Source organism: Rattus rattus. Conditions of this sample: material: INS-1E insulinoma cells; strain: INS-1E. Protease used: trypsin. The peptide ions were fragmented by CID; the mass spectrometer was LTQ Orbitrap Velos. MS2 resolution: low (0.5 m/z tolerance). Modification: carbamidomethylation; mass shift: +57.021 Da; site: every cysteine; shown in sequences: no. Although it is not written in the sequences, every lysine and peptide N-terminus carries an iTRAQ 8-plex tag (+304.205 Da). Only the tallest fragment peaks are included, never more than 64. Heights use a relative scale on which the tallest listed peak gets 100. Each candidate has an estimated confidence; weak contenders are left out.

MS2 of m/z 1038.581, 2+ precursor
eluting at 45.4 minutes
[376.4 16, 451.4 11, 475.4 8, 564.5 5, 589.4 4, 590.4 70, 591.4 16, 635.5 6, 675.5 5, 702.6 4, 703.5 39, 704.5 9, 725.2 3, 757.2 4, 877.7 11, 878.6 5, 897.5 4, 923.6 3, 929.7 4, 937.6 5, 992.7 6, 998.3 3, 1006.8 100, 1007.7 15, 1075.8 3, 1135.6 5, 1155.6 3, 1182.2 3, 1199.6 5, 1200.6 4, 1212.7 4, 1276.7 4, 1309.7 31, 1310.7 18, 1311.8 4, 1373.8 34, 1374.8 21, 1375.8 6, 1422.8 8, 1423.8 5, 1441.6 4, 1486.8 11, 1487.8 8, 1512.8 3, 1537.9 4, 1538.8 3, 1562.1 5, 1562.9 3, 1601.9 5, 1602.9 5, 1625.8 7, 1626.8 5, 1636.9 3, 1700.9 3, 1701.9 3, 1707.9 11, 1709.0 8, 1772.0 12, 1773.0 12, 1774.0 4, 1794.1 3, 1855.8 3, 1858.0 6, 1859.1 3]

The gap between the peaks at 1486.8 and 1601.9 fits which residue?
The gap equals 115.1 and corresponds to aspartate (D), which has a residue mass of 115.0.

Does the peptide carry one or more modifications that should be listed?
Yes. Mods: oxidation on M7.

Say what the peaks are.
- 451.4: y1 +K
- 564.5: y2 +L
- 635.5: y3 +A
- 877.7: y5 +IE
- 992.7: y6 +D
- 1276.7: y8 +HM[Oxidation]
- 1373.8: y9 +P
- 1486.8: y10 +I
- 1601.9: y11 +D
- 1700.9: y12 +V
- 376.4: b1 +A
- 475.4: b2 +V
- 590.4: b3 +D
- 703.5: b4 +I
- 937.6: b6 +PH
- 1199.6: b8 +M[Oxidation]D
- 1512.8: b11 +IEA
- 1625.8: b12 +L
- 675.5: a4
- 591.4: b3 isotope
- 704.5: b4 isotope
- 878.6: y5 isotope
- 1200.6: b8 isotope
- 1374.8: y9 isotope
- 1487.8: y10 isotope
- 1602.9: y11 isotope
- 1626.8: b12 isotope
- 1701.9: y12 isotope

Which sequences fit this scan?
{"AVDIPHM[Oxidation]DIEALK": "near certain, 99%"}

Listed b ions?
b1, b2, b3, b4, b6, b8, b11 and b12.

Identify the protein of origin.
Large ribosomal subunit protein uL1 (Rpl10a, P62907, Rattus norvegicus), residues 79 to 91; the same sequence is also encoded elsewhere (other genes: 1).

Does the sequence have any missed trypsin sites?
Zero.

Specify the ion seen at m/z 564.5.
The peak at m/z 564.5 comes from y2, that is, the last 2 residues (LK), charge 1+.